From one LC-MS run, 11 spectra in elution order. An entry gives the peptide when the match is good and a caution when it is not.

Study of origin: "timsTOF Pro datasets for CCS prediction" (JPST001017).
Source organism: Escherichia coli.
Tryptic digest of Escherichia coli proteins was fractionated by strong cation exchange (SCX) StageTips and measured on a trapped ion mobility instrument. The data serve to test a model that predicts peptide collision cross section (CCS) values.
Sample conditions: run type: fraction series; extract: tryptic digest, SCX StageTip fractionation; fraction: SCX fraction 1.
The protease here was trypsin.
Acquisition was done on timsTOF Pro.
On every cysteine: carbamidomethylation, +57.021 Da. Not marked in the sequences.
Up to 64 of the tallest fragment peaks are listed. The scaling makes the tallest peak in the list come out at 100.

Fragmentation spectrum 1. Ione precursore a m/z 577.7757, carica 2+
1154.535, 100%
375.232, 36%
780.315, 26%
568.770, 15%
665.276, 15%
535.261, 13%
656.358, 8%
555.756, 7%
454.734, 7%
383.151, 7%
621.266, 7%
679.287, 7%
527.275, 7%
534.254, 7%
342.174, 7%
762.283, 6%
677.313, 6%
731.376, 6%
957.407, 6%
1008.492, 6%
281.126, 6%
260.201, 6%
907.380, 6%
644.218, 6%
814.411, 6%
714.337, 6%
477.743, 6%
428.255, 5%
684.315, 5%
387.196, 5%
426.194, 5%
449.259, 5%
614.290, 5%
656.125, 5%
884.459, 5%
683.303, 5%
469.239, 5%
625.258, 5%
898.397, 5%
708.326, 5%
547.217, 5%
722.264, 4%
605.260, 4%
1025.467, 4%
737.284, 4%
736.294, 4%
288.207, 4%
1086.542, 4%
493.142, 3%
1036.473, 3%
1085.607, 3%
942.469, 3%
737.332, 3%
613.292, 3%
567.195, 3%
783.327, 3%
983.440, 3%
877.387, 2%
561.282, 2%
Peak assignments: 375.232: y3 | 387.196: b3 | 665.276: b5 | 780.315: b6 | 1036.473: y8-NH3 | 568.770: parent-H2O^2
Assignment: TREYDDIRS (fair)
Observed mass: 1153.537 Da

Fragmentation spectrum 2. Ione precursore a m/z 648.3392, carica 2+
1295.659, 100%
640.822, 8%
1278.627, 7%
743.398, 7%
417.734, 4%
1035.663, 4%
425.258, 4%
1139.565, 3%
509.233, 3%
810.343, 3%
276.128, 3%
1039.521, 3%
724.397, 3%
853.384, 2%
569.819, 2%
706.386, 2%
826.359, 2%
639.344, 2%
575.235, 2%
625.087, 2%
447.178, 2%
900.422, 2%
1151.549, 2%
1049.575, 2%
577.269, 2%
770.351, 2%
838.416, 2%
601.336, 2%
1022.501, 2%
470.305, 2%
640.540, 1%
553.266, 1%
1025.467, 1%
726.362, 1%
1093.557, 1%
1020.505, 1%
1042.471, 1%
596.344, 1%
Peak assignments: 553.266: y4 | 826.359: y7 | 1139.565: y10 | 470.305: b4 | 743.398: b7 | 1020.505: b9 | 596.344: b6-H2O | 726.362: b7-NH3 | 1295.659: parent
Assignment: RTLVGSEYNTR (good)
Mods: none
Matched intensity: 61%
Observed mass: 1294.664 Da

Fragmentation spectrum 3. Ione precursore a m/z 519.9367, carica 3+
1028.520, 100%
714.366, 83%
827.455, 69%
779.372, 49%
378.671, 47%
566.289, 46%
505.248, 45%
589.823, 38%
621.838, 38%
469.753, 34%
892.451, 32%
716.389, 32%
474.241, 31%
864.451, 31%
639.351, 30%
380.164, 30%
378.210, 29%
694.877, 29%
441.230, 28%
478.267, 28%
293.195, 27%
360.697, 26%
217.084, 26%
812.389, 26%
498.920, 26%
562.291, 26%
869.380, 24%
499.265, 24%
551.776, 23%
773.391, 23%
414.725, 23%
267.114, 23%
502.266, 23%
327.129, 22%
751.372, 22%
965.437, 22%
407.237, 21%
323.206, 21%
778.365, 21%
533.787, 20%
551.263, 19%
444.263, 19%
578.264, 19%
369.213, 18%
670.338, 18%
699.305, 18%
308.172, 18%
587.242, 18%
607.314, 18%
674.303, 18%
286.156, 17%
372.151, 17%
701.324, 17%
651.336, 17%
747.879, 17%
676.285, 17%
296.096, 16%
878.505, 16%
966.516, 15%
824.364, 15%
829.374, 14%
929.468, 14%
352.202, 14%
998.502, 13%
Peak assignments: 478.267: y4 | 607.314: y5 | 778.365: y7 | 1028.520: y9 | 621.838: y11^2 | 217.084: b2
Assignment: SEVLTHIGNEM(+15.99)LAK (good)
Mods: oxidation on M11
Matched intensity: 13%
Observed mass: 1556.788 Da

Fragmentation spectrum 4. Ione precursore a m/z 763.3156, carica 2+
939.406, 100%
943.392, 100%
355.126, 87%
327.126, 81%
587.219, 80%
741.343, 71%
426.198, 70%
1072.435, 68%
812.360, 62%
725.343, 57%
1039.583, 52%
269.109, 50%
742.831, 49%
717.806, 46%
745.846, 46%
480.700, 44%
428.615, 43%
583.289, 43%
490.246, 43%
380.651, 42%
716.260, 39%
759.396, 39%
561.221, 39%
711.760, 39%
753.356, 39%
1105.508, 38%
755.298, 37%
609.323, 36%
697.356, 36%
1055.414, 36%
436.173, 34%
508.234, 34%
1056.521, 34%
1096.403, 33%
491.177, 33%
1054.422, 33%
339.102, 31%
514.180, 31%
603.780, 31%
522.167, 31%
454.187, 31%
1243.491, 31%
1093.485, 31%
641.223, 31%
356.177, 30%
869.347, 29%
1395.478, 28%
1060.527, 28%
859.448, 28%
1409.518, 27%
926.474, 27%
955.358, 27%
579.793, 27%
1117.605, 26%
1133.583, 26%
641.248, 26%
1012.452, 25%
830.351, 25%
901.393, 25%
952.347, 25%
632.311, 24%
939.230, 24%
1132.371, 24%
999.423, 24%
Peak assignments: 587.219: y5 | 716.260: y6 | 943.392: y8 | 1072.435: y9 | 355.126: b3 | 454.187: b4 | 939.406: b8 | 1054.422: y9-H2O | 1055.414: y9-NH3 | 327.126: a3 | 426.198: a4
Assignment: (-17.03)-QNEVENLEMHNEG (good)
Mods: cyclisation to pyroglutamate on the N-terminus
Matched intensity: 28%
Observed mass: 1524.617 Da

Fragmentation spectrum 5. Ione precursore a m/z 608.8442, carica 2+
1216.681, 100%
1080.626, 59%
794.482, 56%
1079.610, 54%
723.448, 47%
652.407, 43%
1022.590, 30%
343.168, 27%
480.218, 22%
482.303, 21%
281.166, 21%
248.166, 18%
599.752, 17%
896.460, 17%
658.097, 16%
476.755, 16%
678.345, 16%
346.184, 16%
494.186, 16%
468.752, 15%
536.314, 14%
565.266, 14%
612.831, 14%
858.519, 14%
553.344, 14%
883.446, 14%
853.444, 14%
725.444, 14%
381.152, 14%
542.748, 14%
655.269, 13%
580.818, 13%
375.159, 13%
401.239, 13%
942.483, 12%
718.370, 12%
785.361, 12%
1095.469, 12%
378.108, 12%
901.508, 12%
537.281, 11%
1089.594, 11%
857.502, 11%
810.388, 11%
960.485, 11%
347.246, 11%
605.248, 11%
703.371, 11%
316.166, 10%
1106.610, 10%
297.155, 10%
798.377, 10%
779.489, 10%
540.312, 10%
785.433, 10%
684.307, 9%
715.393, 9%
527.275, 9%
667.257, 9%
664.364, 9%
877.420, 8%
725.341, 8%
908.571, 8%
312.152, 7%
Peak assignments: 482.303: y4 | 553.344: y5 | 652.407: y6 | 723.448: y7 | 794.482: y8 | 1022.590: y10 | 1079.610: y11 | 540.312: y11^2 | 565.266: b6 | 536.314: y5-NH3
Assignment: HGDLAAVAPLPR (firm)
Mods: none
Matched intensity: 27%
Observed mass: 1215.674 Da

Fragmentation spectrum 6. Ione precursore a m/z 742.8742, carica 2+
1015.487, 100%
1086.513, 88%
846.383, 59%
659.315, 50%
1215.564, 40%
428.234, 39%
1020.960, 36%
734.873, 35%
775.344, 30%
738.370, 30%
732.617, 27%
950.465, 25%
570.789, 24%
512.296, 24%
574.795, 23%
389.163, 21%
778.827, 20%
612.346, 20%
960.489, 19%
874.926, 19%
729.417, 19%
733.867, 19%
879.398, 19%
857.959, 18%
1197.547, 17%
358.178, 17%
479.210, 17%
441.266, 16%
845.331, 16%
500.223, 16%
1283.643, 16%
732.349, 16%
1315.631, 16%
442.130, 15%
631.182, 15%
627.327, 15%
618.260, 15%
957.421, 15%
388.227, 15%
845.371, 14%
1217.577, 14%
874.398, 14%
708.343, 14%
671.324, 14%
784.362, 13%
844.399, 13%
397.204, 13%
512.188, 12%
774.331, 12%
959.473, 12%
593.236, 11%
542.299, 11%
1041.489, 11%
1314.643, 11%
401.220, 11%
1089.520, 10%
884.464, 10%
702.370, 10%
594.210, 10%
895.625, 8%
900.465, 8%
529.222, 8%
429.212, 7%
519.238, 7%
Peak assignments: 659.315: y4 | 774.331: y5 | 845.371: y6 | 1015.487: y8 | 1086.513: y9 | 1215.564: y10 | 1314.643: y11 | 1197.547: y10-H2O | 733.867: parent-H2O^2
Assignment: VAVEAGIADYWYK (firm)
Mods: none
Matched intensity: 27%
Observed mass: 1483.734 Da

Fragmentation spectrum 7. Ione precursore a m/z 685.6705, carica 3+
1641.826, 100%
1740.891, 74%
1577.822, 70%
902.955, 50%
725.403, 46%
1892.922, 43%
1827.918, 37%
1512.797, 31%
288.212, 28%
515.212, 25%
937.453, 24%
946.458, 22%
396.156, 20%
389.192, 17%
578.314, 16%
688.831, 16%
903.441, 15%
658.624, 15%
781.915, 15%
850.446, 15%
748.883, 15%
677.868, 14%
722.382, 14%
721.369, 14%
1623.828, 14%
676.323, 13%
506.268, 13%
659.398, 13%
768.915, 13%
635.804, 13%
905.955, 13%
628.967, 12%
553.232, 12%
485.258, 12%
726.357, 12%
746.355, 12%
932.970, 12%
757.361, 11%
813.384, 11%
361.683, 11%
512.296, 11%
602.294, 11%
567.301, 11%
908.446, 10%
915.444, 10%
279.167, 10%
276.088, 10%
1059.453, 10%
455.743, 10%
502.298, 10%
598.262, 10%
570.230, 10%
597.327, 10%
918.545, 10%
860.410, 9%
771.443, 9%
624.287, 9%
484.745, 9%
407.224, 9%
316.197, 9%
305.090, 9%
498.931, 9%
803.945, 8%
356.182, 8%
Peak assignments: 502.298: y4 | 455.743: y7^2 | 512.296: y8^2 | 677.868: y11^2 | 721.369: y12^2 | 1512.797: y13 | 1641.826: y14 | 902.955: y15^2 | 946.458: y16^2 | 1623.828: y14-H2O | 1740.891: y15-CH4SO | 937.453: y16-H2O^2 | 396.156: b3-H2O
Assignment: YSYEASLM(+15.99)ALHDRDVIR (firm)
Mods: oxidation on M8
Matched intensity: 34%
Observed mass: 2053.990 Da

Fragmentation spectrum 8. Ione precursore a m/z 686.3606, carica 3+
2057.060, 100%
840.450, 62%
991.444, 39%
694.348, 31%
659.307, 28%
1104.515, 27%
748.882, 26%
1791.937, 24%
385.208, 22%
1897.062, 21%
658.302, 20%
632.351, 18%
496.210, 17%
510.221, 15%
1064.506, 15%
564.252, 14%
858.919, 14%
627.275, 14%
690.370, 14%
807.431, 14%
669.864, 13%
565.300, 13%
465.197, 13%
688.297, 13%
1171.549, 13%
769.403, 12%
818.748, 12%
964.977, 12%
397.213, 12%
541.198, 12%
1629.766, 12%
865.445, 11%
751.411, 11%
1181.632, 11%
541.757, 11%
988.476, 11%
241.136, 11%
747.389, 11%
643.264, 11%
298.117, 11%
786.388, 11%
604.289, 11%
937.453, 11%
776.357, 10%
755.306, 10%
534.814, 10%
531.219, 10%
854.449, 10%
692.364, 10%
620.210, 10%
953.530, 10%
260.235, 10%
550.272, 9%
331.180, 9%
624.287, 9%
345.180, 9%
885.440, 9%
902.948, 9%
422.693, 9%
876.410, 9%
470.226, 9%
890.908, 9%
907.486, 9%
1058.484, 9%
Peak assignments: 632.351: y6 | 769.403: y7 | 385.208: y7^2 | 840.450: y8 | 953.530: y9 | 1181.632: y11 | 964.977: y19^2 | 658.302: b7 | 876.410: b9 | 991.444: b10 | 1104.515: b11 | 751.411: y7-H2O | 748.882: y14-NH3^2 | 470.226: b5-NH3 | 890.908: b18-NH3^2
Assignment: KEASAGNFADLLAHSDGLIK (good)
Mods: none
Matched intensity: 30%
Observed mass: 2056.060 Da

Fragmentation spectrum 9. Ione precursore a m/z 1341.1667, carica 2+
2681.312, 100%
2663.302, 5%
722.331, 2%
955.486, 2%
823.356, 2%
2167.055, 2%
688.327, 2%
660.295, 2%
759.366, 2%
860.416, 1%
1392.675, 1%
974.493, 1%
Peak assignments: 722.331: y6 | 1392.675: y12 | 688.327: b6 | 759.366: b7 | 860.416: b8 | 955.486: b9-H2O | 2681.312: parent
Assignment: AM(+15.99)LQDIATLTGGTVISEEIGM(+15.99)ELEK (tentative)
Observed mass: 2680.319 Da

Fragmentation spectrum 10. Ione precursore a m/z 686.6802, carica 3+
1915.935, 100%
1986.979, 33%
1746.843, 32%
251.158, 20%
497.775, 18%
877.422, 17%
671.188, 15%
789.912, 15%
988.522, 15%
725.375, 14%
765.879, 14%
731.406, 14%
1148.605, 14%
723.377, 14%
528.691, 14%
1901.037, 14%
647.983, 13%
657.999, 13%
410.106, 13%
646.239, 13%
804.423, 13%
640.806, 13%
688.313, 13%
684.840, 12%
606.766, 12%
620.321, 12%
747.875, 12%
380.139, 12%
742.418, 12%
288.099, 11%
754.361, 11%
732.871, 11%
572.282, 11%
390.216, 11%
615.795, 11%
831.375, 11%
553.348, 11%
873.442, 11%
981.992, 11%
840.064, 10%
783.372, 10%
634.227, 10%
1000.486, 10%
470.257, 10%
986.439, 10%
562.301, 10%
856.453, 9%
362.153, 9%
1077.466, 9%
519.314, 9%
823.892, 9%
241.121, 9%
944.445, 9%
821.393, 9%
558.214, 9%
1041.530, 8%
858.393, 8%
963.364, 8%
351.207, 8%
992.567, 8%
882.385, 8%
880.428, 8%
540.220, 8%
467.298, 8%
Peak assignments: 390.216: y3 | 988.522: y9 | 765.879: y13^2 | 873.442: y15^2 | 620.321: y16^3 | 1915.935: y17 | 1986.979: y18 | 858.393: y8-NH3 | 821.393: y14-NH3^2 | 640.806: b12-H2O^2
Assignment: AAGLSQYEHLIDDAIAWGK (good)
Mods: none
Matched intensity: 26%
Observed mass: 2057.019 Da

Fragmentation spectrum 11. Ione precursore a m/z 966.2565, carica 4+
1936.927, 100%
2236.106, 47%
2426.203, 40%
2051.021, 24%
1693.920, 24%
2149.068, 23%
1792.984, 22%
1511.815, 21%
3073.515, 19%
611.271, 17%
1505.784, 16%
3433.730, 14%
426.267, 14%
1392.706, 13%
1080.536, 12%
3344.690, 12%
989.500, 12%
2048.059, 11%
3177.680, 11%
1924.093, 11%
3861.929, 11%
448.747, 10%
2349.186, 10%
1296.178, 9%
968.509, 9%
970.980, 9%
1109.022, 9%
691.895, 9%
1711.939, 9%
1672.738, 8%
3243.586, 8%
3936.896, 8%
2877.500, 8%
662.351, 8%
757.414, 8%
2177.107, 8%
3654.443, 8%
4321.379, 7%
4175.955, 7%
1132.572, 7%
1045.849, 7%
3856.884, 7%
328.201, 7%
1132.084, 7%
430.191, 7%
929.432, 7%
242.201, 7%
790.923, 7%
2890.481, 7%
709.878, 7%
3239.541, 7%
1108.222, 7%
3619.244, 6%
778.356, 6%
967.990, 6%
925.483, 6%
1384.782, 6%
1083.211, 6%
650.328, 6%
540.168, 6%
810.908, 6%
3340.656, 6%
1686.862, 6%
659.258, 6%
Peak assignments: 611.271: y5 | 1505.784: y14 | 810.908: y15^2 | 967.990: y18^2 | 2048.059: y19 | 1132.084: y21^2 | 2426.203: y22 | 989.500: y27^3 | 448.747: b9^2 | 662.351: b13^2 | 1686.862: b16 | 2877.500: y26-H2O | 709.878: b14-H2O^2
Assignment: ATLKPEGQAALDQLYSQLSNLDPKDGSVVVLGYTDR (good)
Mods: none
Matched intensity: 19%
Observed mass: 3860.997 Da